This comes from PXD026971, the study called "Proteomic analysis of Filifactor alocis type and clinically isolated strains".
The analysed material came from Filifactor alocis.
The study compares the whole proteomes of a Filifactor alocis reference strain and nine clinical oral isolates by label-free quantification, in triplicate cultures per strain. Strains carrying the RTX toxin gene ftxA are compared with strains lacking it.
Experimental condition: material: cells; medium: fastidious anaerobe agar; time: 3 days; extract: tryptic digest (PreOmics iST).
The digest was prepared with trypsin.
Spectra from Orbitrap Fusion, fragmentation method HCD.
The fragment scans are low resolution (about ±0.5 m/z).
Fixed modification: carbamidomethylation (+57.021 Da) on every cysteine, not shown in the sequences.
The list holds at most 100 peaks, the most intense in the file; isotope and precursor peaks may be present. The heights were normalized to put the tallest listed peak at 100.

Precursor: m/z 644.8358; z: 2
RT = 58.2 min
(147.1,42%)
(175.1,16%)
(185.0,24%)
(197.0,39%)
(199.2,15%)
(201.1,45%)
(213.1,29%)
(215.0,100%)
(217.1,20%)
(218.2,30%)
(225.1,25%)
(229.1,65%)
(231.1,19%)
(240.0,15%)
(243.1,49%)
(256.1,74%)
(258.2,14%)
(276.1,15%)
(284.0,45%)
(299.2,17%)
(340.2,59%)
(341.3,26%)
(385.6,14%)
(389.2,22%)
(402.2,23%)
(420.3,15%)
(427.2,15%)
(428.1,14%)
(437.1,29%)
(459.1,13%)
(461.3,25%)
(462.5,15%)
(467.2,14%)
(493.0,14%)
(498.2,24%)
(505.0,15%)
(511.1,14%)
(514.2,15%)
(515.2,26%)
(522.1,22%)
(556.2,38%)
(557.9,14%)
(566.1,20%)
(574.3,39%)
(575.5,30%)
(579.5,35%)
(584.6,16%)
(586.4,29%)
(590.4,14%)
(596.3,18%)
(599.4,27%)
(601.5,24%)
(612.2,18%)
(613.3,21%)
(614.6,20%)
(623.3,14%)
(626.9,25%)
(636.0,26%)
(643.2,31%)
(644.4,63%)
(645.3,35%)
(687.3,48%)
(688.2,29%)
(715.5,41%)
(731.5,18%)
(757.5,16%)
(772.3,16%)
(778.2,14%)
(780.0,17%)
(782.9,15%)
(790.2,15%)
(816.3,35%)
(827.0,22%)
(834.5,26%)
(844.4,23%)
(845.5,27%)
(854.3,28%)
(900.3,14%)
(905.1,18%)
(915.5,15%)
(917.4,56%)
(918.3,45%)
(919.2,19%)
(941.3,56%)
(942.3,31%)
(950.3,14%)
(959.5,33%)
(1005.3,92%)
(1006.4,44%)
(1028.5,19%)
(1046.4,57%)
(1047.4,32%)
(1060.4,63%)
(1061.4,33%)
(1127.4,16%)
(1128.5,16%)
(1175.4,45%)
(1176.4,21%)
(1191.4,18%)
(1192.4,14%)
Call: IDTDEEAIAIAK
Probability: 0.99
PTMs: none | Chemical formula: C55H93N13O22 | Calculated monoisotopic mass: 1287.6558 Da | Explained intensity: 22% | Bond coverage: 10 of 11 | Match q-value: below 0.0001 | Protein's organism: Filifactor alocis | Neutral mass: 1287.657 Da
Peaks accounted for: [(147.1, "y1"), (201.1, "a2"), (218.2, "y2"), (229.1, "b2"), (402.2, "y4"), (427.2, "b4-H2O"), (515.2, "y5"), (556.2, "b5-H2O"), (574.3, "b5"), (586.4, "y6"), (636.0, "precursor-H2O^2"), (715.5, "y7"), (844.4, "y8"), (959.5, "y9"), (1060.4, "y10"), (1061.4, "y10 13C"), (1175.4, "y11"), (1176.4, "y11 13C")]